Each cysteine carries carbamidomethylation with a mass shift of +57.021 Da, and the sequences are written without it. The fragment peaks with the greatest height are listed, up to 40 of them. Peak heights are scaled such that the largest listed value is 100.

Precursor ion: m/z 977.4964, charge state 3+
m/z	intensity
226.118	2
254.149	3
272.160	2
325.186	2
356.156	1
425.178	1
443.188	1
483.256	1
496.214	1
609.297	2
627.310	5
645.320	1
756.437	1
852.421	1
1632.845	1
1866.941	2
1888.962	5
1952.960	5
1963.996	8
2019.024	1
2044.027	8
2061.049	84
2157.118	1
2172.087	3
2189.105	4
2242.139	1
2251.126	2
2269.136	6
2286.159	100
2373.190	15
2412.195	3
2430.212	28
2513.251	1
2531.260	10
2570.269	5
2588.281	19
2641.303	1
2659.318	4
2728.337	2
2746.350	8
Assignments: internal PQ 226.118 | b3-H2O+ 254.149 | b3+ 272.160 | b4-H2O+ 325.186 | b6-H2O+ 483.256 | b8-H2O+ 627.310 | b8+ 645.320 | y6+ 756.437 | b10-H2O+ 852.421 | y13+ 1632.845 | y15+ 1866.941 | y16+ 1963.996 | y17-NH3+ 2044.027 | y17+ 2061.049 | y18-NH3+ 2172.087 | y18+ 2189.105 | y19-NH3+ 2269.136 | y19+ 2286.159 | y20+ 2373.190 | y21-H2O+ 2412.195 | y21+ 2430.212 | y22-H2O+ 2513.251 | y22+ 2531.260 | y23-H2O+ 2570.269 | y23+ 2588.281 | y24-H2O+ 2641.303 | y24+ 2659.318 | y25-H2O+ 2728.337 | y25+ 2746.350
Hits:
1) ALSAGTGSPQPPSFTYAQQREKPRVQE 0.99
Modified residues: none; Intensity explained: 93%; Backbone bonds with an ion: 13 of 26; From protein: Zyxin (ZYX, Q15942); Position in protein: 301-327; Residues whose order the peaks leave open: A1-L2, S13-F14, T15-E21, K22-E27

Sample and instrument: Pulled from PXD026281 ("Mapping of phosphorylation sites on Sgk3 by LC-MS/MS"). The sample derives from Homo sapiens. Digestion: Glu-C. The data come from Q Exactive. These are deconvoluted peaks, so an ion of higher charge, the precursor included, can appear at its 1+ m/z.